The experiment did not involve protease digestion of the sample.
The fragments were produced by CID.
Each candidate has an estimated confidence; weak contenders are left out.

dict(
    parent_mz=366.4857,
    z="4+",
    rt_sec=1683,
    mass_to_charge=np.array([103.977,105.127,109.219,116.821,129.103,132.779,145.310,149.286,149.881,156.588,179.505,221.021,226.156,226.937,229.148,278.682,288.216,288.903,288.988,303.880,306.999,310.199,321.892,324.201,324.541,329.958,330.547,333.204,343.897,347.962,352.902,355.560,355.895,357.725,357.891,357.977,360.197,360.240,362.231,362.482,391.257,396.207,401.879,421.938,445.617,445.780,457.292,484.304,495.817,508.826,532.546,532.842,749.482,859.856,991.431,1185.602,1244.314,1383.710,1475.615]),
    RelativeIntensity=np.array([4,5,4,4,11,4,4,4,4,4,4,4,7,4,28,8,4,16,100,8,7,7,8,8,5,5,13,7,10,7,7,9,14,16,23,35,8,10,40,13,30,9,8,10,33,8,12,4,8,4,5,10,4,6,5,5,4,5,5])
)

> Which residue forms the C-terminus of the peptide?
It is arginine (R).

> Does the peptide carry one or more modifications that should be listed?
Modifications to report: none.

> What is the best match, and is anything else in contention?
KAAKPSVPKVPKGR
Reliability: 99%
Also possible: none found

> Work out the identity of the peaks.
229.148 -> y(4)^2+, 278.682 -> y(5)^2+, 333.204 -> b(7)-NH3^2+, 355.560 -> y(10)^3+, 360.240 -> y(3), 362.231 -> prec-NH3^4+, 362.482 -> prec-NH3^4+ M+1, 391.257 -> y(7)^2+, 421.938 -> y(12)^3+, 445.617 -> y(13)^3+, 445.780 -> b(9)-NH3^2+, 457.292 -> y(4), 484.304 -> y(9)^2+, 532.842 -> y(10)^2+